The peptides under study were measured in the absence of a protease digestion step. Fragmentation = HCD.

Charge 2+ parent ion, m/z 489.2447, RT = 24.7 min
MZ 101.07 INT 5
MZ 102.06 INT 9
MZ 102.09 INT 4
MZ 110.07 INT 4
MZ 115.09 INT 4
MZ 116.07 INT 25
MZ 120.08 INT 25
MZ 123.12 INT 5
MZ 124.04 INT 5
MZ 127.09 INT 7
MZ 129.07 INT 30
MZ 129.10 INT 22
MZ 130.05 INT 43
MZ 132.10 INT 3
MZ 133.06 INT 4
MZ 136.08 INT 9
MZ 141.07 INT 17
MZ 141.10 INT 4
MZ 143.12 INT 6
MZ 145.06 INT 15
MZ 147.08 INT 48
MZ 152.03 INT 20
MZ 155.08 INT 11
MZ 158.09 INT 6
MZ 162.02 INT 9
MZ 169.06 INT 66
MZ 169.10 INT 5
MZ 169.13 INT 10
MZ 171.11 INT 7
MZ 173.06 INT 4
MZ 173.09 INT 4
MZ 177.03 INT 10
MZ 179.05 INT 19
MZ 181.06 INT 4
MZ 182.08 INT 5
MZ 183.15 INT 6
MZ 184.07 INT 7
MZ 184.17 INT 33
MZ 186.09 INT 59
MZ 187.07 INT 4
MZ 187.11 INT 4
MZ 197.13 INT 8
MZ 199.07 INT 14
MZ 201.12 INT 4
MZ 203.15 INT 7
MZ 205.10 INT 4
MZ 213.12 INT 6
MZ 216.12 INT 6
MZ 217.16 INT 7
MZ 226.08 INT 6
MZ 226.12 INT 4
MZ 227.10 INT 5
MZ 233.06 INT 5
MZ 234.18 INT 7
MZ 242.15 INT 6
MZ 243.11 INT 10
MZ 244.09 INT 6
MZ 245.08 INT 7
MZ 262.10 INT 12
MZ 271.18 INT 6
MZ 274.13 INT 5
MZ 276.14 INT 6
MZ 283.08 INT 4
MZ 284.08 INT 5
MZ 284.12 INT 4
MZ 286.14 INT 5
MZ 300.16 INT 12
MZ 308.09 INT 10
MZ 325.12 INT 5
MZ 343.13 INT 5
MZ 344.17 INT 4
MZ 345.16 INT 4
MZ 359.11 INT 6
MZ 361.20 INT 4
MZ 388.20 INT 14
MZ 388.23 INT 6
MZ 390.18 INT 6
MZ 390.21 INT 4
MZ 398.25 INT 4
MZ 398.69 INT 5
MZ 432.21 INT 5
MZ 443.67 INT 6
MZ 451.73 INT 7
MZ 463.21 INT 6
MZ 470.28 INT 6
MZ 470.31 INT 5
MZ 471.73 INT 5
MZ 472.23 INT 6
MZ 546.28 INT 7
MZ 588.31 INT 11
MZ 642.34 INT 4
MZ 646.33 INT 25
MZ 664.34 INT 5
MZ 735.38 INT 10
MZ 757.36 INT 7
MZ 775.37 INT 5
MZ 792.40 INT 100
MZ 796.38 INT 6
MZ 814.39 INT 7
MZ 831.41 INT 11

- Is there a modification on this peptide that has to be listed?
  No.

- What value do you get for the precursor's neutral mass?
  976.475 Da, where the mass equals 2 times (m/z − 1.00728).

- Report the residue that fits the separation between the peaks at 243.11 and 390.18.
  Difference 147.07, in line with phenylalanine (F) (residue mass 147.07).

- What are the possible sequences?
  GQGFRLGDQ 99%

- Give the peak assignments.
  101.07 imm Q, 120.08 imm F, 129.07 y1-18, 130.05 y1-17, 143.12 LG-28 internal, 145.06 GD-28 internal, 147.08 y1, 158.09 a2, 169.06 b2-17, 171.11 LG internal, 173.06 GD internal, 186.09 b2, 205.10 GF internal, 226.08 b3-17, 243.11 b3, 244.09 y2-18, 245.08 y2-17, 262.10 y2, 286.14 LGD internal, 361.20 GFR internal, 390.18 b4, 432.21 y4, 451.73 y8-18^2, 546.28 b5, 588.31 y5, 642.34 b6-17, 735.38 y6, 775.37 y7-17, 792.40 y7, 814.39 b8-17, 831.41 b8